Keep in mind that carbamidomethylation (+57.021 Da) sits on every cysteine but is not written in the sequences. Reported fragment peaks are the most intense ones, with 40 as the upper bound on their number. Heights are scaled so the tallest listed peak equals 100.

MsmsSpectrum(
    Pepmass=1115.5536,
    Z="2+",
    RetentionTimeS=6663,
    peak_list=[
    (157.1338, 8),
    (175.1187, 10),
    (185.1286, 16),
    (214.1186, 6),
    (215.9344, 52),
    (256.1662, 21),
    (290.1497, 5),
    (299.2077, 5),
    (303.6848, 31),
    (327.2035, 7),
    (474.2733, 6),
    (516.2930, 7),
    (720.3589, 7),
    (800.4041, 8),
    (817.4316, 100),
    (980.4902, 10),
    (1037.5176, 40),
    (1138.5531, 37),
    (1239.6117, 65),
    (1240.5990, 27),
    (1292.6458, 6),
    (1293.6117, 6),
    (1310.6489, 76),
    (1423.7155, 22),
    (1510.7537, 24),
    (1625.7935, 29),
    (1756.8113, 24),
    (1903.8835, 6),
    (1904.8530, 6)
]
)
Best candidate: LAAAFMDSLATTGYPGFGNGLR
Assignment confidence: confident, 99%
PTMs: none | Chemical formula: C100H152N26O30S | Cleavages seen: 14 of 21 | Organism: Streptococcus mutans | Observed mass: 2229.093 Da | Stretches of unproven order: L1-A2, D7-S8, P15-F17, G18-L21
Fragment annotation: 157.1338: a2, 175.1187: y1, 185.1286: b2, 214.1186: int. AAA, 256.1662: b3, 290.1497: int. AAF, 299.2077: a4, 327.2035: b4, 474.2733: b5, 516.2930: y5, 800.4041: y8-NH3, 817.4316: y8, 980.4902: y9, 1037.5176: y10, 1138.5531: y11, 1239.6117: y12, 1292.6458: y13-H2O, 1293.6117: y13-NH3, 1310.6489: y13, 1423.7155: y14, 1625.7935: y16, 1756.8113: y17, 1903.8835: y18

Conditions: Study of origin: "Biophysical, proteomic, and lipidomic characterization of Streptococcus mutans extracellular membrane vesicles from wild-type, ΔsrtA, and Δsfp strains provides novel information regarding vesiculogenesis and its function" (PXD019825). organism=Streptococcus mutans serotype C. Recorded for this sample: material: cytoplasmic membrane; medium: Terleckyj defined medium; genotype: wild type. The digest was prepared with trypsin. The instrument in this experiment was Q Exactive HF.